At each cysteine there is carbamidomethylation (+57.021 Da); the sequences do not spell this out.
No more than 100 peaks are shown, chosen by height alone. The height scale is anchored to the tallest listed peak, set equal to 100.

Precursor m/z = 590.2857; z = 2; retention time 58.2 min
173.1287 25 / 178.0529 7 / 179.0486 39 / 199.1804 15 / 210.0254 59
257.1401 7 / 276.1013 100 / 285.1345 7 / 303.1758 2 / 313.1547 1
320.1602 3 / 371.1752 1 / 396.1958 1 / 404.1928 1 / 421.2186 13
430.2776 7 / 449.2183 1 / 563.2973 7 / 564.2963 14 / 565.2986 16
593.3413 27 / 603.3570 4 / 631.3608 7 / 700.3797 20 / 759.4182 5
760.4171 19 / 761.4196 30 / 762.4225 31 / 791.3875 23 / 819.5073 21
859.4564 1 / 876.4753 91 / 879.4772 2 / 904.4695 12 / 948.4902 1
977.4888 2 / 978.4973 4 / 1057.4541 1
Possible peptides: {"YTRPICIPC": "very strong"}
Mods: only the fixed ones; Precursor error: -0.7 ppm; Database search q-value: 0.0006; From protein: C3/C5 convertase (LOC106569366, A0ABM3CUK0); Location: 579-587; Neutral mass: 1178.557 Da; Specificity: one end was not made by the enzyme; Residues whose order the peaks leave open: Y1-R3, P4-I5
Explained peaks: y1 179.0486; y2 276.1013; y3-18 371.1752; b6^2 396.1958; b3-17 404.1928; b3 421.2186; a5 603.3570; b5 631.3608; b6 791.3875; a7 876.4753; b7 904.4695

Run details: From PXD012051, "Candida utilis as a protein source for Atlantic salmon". The sample derives from Salmo salar. Conditions of this sample: material: blood plasma. Digestion was done with trypsin. Recorded on Q Exactive.